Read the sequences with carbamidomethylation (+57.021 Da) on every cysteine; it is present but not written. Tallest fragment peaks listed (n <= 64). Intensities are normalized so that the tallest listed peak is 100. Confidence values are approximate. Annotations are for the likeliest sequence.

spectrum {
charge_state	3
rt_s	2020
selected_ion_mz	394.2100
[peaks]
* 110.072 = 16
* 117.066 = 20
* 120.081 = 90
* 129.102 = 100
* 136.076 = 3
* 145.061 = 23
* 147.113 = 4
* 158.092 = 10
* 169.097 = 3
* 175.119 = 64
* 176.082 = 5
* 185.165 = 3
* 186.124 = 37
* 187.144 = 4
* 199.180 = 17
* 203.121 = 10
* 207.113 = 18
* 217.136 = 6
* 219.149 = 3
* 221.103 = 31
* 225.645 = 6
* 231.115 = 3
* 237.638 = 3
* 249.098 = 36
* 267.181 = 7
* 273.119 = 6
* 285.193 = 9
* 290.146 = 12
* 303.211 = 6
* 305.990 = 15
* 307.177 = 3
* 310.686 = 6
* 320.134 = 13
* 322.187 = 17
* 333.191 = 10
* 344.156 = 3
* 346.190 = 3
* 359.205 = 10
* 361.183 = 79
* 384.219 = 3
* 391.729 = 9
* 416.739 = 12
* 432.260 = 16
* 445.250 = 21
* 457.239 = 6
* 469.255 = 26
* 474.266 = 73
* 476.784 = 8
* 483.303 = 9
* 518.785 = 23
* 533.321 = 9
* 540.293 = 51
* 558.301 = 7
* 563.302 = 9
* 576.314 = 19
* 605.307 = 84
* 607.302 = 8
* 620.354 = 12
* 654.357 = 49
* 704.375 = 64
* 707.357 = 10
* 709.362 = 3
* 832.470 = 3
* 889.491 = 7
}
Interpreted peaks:
y1 175.12
y2 290.15
y3 361.18
y4 474.27
y4^2 237.64
y5 605.31
y6 704.38
y7 832.47
y7^2 416.74
y8 889.49
y8^2 445.25
y9^2 518.79
y9^3 346.19
b2 145.06
b6 576.31
b7 707.36
y1-17 158.09
y2-17 273.12
y3-17 344.16
y4-17 457.24
b6-18 558.30
a2 117.07
int GK 186.12
int VM-28 203.12
int VM 231.12
int GKV 285.19
int FGK 333.19
int FGKV 432.26
Imm-F 120.08
Sequences that fit:
  GSFGKVMLADR, 0.99
Mods: none
Chemical formula: C51H85N15O15S
Theoretical neutral mass: 1179.6070 Da
Explained intensity: 58%
Bond coverage: 9 of 10
Observed mass: 1179.608 Da
Order not fixed by the main ion series: G1-S2

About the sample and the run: The material is from Homo sapiens. Cleavage enzyme: trypsin. For these spectra the fragmentation method was HCD.